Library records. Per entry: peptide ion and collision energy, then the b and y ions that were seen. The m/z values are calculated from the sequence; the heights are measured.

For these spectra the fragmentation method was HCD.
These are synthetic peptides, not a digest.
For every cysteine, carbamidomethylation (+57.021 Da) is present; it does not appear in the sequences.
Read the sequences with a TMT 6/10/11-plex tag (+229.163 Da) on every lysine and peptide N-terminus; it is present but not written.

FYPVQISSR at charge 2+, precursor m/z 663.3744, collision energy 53
175.119 430 y1
262.151 110 y2
349.183 90 y3
377.239 949 b1
462.267 70 y4
540.302 999 b2
590.326 50 y5
637.355 90 b3
689.394 30 y6
736.423 100 b4
786.447 50 y7
864.482 10 b5
949.510 20 y8

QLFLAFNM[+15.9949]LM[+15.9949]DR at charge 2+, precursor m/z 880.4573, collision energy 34
175.119 739 y1
290.146 100 y2
358.229 999 b1
437.181 20 y3
471.313 649 b2
550.265 50 y4
618.381 569 b3
731.465 460 b4
802.502 470 b5
811.344 30 y6
949.571 170 b6
958.412 40 y7
1029.449 60 y8
1063.614 110 b7
1210.649 30 b8
1289.602 40 y10
1323.733 10 b9
1585.796 10 b11

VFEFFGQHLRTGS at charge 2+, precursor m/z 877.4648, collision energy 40
329.239 999 b1
420.220 180 y4
476.307 350 b2
533.304 170 y5
575.294 50 y10 2+
605.350 669 b3
611.316 140 b8 2+
667.858 50 b9 2+
670.363 180 y6
745.909 60 b10 2+
752.418 410 b4
798.422 30 y7
855.443 200 y8
899.486 210 b5
956.508 180 b6
1002.512 140 y9
1084.567 390 b7
1149.580 210 y10
1278.623 120 y11
1334.709 40 b9
1425.691 190 y12

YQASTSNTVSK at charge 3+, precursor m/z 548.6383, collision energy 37
376.276 240 y1
463.308 999 y2
521.292 400 b2
562.376 340 y3
592.329 230 b3
663.424 180 y4
679.361 130 b4
777.467 130 y5
780.409 60 b5
864.499 60 y6
867.441 50 b6
965.547 40 y7